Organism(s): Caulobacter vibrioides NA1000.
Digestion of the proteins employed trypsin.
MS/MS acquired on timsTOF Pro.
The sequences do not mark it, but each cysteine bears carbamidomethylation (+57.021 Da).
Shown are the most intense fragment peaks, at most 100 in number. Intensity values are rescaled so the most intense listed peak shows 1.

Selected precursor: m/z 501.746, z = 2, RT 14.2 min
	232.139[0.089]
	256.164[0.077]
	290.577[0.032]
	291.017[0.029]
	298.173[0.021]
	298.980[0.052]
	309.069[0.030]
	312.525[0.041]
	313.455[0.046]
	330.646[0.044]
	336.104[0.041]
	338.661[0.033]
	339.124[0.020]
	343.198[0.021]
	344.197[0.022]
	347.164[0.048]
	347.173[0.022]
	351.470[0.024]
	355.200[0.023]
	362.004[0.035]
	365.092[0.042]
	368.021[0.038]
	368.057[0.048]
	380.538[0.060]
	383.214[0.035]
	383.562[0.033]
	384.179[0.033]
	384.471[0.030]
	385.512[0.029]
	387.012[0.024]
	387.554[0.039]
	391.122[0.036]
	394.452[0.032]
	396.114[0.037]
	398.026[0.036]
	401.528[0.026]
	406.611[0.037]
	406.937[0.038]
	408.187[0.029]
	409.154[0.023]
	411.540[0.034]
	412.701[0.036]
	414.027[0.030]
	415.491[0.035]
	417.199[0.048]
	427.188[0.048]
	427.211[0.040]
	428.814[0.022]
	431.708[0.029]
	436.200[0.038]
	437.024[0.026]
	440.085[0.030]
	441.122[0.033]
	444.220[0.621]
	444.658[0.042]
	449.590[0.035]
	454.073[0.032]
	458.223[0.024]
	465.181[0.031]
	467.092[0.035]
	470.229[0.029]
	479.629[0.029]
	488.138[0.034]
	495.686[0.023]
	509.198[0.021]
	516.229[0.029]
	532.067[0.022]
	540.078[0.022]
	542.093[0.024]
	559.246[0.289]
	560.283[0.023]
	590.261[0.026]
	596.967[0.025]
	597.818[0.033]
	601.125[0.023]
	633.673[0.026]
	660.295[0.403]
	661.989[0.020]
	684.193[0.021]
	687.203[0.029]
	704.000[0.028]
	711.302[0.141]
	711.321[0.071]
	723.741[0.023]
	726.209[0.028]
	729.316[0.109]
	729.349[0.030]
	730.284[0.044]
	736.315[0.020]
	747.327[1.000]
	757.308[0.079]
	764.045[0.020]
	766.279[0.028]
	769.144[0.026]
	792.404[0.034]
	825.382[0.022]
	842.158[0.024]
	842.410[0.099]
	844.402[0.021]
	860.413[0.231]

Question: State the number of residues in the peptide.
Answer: The peptide is 10 residues long.

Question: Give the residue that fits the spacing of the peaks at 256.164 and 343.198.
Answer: The step is 87.034; serine (S) has residue mass 87.032 and matches it.

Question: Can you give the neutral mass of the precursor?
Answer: Evaluating 2 × (m/z − 1.00728) gives 1001.477 Da.

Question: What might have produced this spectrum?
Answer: AALSTDPDGR, probability 99%

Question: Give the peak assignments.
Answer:
232.139	y2
256.164	b3
330.646	y6(2+)
343.198	b4
347.164	y3
417.199	int. LSTD
427.188	y4-NH3
444.220	y4
559.246	y5
660.295	y6
729.316	y7-H2O
747.327	y7
842.410	y8-H2O
860.413	y8

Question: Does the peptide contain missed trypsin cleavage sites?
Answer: No missed cleavages.

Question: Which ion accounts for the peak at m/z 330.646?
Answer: m/z 330.646 represents y6(2+), namely the last 6 residues (TDPDGR), charge 2+.

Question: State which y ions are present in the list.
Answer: y2, y3, y4, y5, y6, y7 and y8.

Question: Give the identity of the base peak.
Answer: The signal at m/z 747.327 is annotated y7: the last 7 residues (STDPDGR), charge 1+.